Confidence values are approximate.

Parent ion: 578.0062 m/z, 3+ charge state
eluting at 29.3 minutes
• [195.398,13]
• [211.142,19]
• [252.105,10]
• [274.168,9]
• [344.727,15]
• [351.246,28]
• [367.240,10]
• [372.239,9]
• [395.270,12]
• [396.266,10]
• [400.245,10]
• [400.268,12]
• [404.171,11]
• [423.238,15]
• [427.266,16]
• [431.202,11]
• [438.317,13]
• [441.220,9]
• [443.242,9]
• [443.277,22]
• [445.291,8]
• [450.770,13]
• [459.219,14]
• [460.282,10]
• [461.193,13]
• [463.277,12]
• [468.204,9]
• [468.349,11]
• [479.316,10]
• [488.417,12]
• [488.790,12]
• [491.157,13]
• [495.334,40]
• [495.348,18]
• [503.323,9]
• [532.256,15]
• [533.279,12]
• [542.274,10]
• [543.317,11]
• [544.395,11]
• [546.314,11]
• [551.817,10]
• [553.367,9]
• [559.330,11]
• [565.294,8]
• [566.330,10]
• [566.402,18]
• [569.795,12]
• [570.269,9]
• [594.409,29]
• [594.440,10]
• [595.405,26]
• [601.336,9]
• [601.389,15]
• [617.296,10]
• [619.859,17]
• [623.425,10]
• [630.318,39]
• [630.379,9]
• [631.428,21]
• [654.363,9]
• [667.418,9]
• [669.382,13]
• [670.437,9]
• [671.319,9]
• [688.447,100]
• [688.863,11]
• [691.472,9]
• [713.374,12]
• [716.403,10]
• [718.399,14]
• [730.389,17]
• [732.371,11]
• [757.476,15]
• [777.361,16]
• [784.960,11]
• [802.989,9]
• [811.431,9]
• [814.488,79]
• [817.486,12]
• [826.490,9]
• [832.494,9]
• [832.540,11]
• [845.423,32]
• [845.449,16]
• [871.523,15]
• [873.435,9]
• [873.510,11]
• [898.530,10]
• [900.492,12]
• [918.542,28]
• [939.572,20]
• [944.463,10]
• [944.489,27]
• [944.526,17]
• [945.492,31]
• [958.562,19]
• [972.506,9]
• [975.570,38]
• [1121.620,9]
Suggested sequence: KGPLVVYGTEGSK(cam)IVK
Estimated probability: 35%
Close rivals: none of these, probability 65%
Matched peaks: y_6++ at 344.727 | GPLV internal at 367.240 | b_4 at 396.266 | y_7-H2O++ at 400.245 | y_8-H2O++ at 450.770 | b_5 at 495.334 | y_4 at 544.395 | b_6 at 594.409 | y_5 at 631.428 | y_6-H2O at 670.437 | y_6 at 688.447 | b_7 at 757.476 | b_15-NH3++ at 784.960 | b_8 at 814.488 | y_7 at 817.486 | b_9-NH3 at 898.530 | y_8 at 918.542 | y_9 at 975.570 | y_10-NH3 at 1121.620

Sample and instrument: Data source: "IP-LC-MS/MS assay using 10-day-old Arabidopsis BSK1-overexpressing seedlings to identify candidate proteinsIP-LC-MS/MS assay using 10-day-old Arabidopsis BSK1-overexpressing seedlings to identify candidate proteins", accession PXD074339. Sample from Arabidopsis thaliana. Conditions of this sample: material: seedlings; time: 10 days; extract: anti-GFP immunoprecipitation. Digestion: trypsin. Fragmentation by CID; spectra measured on timsTOF Pro.